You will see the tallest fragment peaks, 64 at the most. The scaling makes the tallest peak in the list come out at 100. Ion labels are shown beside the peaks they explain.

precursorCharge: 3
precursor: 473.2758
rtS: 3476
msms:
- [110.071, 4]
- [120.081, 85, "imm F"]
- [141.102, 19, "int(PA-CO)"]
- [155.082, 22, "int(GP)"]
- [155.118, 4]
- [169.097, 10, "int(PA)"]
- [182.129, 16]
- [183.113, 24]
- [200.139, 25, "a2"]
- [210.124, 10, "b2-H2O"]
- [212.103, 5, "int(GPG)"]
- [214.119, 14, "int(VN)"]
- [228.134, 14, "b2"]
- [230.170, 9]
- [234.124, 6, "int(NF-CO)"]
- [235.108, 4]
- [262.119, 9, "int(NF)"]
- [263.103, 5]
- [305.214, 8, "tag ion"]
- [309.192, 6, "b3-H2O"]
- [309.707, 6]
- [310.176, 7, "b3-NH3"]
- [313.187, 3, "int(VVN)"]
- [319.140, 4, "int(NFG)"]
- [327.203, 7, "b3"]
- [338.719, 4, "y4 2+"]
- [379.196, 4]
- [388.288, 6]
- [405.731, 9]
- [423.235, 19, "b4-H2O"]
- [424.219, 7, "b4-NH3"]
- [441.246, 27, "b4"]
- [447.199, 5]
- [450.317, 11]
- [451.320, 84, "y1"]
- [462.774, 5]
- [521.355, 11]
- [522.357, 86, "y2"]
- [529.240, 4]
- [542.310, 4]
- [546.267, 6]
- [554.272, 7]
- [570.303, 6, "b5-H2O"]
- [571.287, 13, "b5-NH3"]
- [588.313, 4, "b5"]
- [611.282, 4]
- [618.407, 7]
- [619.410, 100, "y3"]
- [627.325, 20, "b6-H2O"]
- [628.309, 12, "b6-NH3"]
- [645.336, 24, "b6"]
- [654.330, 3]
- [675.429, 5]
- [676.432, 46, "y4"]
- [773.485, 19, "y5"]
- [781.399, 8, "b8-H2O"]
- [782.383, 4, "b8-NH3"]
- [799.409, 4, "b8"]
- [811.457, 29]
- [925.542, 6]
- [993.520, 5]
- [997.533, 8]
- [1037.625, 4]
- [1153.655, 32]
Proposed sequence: QVVNFGPGPAK[TMTpro] (0.99)
Modified residues: a TMTpro tag on K11
Matched intensity: 75%
Cleavages seen: 9 of 10
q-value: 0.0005
Observed mass: 1416.806 Da
Order not shown by the fragments: Q1-V2

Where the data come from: Sample species: Rattus norvegicus. Sample conditions: material: hippocampus; time: young adult (8 weeks old at start); tmt mix: ethanol gavage and water gavage rats; fraction: 1. Peptides were generated by digestion with trypsin. MS used: Q Exactive HF.